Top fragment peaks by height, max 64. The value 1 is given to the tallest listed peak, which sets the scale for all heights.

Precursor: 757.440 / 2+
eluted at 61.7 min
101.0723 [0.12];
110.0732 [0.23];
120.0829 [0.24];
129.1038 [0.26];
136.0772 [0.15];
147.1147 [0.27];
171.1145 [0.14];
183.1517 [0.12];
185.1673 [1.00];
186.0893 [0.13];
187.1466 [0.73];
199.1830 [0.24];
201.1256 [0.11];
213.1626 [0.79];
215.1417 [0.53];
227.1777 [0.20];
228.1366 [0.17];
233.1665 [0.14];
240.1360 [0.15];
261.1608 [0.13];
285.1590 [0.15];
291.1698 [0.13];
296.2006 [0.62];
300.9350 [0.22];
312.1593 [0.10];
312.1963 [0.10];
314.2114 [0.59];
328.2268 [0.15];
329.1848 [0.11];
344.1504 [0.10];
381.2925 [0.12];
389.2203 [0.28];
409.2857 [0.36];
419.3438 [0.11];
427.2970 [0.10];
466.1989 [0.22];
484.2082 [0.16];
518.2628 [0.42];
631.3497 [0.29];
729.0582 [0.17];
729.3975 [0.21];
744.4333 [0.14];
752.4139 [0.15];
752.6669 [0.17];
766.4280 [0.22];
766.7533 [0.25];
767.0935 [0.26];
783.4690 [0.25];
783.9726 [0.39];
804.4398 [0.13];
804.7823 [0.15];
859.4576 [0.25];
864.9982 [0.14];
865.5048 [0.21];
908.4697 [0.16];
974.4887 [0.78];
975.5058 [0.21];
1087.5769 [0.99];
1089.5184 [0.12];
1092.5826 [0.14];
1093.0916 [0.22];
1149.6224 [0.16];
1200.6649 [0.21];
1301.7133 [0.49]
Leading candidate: LVTILDDLIENQK, secure, 99%
Formula: C67H116N16O23 | Monoisotopic mass: 1512.8399 Da | Share of listed intensity explained: 60% | Bonds covered: 10 of 12 | Protein match: Putative competence-damage inducible protein (cinA, A0AAW9JPA7) | Protein positions: 193-205 | Protein's organism: Carnobacterium maltaromaticum | Order not shown by the fragments: L1-V2, N11-Q12
Assignments: y_1 at 147.1147, y_3 at 389.2203, y_4 at 518.2628, y_5 at 631.3497, y_6 at 744.4333, y_7 at 859.4576, y_8 at 974.4887, y_9 at 1087.5769, y_10 at 1200.6649, y_11 at 1301.7133, b_2 at 213.1626, b_3 at 314.2114, b_4 at 427.2970, y_1-18 at 129.1038, b_3-18 at 296.2006, b_4-18 at 409.2857, a_2 at 185.1673, internal-TI-28 at 187.1466, internal-IL-28 at 199.1830, internal-VT at 201.1256, internal-TI at 215.1417, internal-IL at 227.1777, internal-TIL at 328.2268, internal-LDD at 344.1504, immonium Q at 101.0723

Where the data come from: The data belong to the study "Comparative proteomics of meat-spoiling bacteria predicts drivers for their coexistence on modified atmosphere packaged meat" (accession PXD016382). Recorded for this sample: material: bacterial cells; medium: meat simulation medium; time: exponential growth phase. The peptides result from digestion with trypsin. Measured on Q Exactive HF-X (HCD).